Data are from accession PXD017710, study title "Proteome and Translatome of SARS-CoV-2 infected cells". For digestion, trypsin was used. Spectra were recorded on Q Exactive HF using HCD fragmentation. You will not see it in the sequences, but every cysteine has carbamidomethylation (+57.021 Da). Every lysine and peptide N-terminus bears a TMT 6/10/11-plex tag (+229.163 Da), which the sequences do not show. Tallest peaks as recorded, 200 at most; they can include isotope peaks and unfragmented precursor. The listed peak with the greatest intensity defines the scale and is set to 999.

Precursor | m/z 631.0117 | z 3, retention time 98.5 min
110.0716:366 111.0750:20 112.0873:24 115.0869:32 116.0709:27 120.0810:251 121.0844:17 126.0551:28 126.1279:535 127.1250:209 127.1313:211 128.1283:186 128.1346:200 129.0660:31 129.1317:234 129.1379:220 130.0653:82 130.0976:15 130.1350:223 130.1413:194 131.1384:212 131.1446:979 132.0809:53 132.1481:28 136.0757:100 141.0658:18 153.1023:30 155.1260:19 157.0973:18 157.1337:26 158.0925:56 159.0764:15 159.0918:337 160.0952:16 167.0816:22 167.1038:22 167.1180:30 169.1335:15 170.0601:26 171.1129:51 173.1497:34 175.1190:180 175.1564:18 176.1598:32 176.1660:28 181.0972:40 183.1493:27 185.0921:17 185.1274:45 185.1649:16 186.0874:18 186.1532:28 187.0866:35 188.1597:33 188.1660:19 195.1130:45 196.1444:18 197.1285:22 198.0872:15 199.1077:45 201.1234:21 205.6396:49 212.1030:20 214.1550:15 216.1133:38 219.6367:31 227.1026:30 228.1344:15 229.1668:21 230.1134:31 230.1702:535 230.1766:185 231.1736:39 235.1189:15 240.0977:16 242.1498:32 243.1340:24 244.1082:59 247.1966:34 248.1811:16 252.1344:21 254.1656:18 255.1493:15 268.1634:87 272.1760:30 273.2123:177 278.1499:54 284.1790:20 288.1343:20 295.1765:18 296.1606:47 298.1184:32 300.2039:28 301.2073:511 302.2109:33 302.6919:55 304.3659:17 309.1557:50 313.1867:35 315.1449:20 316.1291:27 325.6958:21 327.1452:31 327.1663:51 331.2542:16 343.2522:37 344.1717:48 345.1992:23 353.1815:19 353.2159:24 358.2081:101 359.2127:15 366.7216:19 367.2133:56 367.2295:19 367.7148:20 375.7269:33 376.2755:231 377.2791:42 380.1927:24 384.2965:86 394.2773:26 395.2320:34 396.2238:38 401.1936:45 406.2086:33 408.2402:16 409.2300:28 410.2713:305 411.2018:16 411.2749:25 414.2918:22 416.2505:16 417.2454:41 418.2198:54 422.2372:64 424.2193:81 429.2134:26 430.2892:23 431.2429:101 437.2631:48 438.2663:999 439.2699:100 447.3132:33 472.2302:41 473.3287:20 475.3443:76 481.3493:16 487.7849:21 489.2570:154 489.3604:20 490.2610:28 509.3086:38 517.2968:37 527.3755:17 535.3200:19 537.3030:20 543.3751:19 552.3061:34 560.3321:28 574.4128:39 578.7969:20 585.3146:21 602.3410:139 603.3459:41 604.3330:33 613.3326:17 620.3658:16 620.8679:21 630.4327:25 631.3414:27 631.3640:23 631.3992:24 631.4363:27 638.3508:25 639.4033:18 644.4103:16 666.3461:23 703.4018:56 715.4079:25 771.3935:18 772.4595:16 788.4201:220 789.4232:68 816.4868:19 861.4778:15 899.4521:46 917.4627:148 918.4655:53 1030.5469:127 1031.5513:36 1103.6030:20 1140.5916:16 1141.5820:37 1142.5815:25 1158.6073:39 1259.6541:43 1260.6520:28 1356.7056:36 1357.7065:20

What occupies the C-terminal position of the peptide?
The residue is arginine (R).

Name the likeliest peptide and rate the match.
AHPPTQLEWLAGWR - high

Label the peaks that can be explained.
ion	m/z
immonium H	110.0716
immonium H iso1	111.0750
immonium R-NH3	112.0873
reporter ion	126.1279
reporter ion	127.1250
reporter ion	127.1313
reporter ion	128.1283
reporter ion	128.1346
AG internal	129.0660
reporter ion	129.1317
reporter ion	129.1379
reporter ion	130.1350
reporter ion	130.1413
reporter ion	131.1384
reporter ion	131.1446
reporter ion iso1	132.1481
LA-CO internal	157.1337
y1-NH3	158.0925
immonium W	159.0918
immonium W iso1	160.0952
PP-CO internal	167.1180
PT-CO internal	171.1129
y1	175.1190
PT-H2O internal	181.0972
LA internal	185.1274
PP internal	195.1130
PT internal	199.1077
TQ-H2O internal	212.1030
QL-CO internal	214.1550
GW-CO internal	216.1133
b2^2+	219.6367
TQ internal	230.1134
whole tag	230.1702
whole tag iso1	231.1736
HP internal	235.1189
QL internal	242.1498
LE internal	243.1340
GW internal	244.1082
b3^2+	268.1634
a1	273.2123
PPT-H2O internal	278.1499
EW-CO internal	288.1343
PPT internal	296.1606
EW-H2O internal	298.1184
b1	301.2073
b1 iso1	302.2109
PTQ-H2O internal	309.1557
AGW internal	315.1449
EW internal	316.1291
PTQ internal	327.1663
y2-NH3	344.1717
b5-H2O^2+	358.2081
b5^2+	367.2133
b5^2+ iso1	367.7148
y3-NH3	401.1936
a2	410.2713
LEW-H2O internal	411.2018
a2 iso1	411.2749
y3	418.2198
b6-H2O^2+	422.2372
PPTQ internal	424.2193
LEW internal	429.2134
b6^2+	431.2429
b2	438.2663
b2 iso1	439.2699
y4-NH3	472.2302
b7^2+	487.7849
y4	489.2570
y4 iso1	490.2610
b3	535.3200
PPTQL internal	537.3030
b8^2+	552.3061
y5-NH3	585.3146
y5	602.3410
y5 iso1	603.3459
PPTQLE internal	666.3461
b5-H2O	715.4079
y6-NH3	771.3935
y6	788.4201
y6 iso1	789.4232
b6	861.4778
y7-H2O	899.4521
y7	917.4627
y7 iso1	918.4655
y8	1030.5469
y8 iso1	1031.5513
b8	1103.6030
y9-H2O	1140.5916
y9-NH3	1141.5820
y9-NH3 iso1	1142.5815
y9	1158.6073
y10	1259.6541
y10 iso1	1260.6520
y11	1356.7056
y11 iso1	1357.7065

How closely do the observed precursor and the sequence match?
The deviation from the calculated m/z of 631.0107 is +1.5 ppm.

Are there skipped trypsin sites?
Count: 0.

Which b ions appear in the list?
b1, b2, b3, b5, b6, b7 and b8.